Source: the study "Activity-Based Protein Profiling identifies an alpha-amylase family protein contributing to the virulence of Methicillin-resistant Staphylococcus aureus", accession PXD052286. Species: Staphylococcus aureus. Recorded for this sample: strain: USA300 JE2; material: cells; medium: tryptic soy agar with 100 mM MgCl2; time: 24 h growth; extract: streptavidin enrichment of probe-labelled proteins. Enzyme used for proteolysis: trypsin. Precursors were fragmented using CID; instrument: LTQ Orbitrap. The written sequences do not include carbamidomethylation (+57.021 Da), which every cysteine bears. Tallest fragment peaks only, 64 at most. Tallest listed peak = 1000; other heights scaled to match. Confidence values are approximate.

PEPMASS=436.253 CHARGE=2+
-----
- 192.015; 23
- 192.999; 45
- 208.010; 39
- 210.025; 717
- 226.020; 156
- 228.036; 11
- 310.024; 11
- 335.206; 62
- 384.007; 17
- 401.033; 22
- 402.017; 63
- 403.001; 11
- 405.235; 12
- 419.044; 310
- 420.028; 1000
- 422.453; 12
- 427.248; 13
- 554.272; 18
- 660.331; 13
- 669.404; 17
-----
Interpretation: TTPIGGGIR
Confidence: 0.30
Not ruled out: none in contention
Fragment ions: y7++ 335.206, parent-H2O++ 427.248, y7 669.404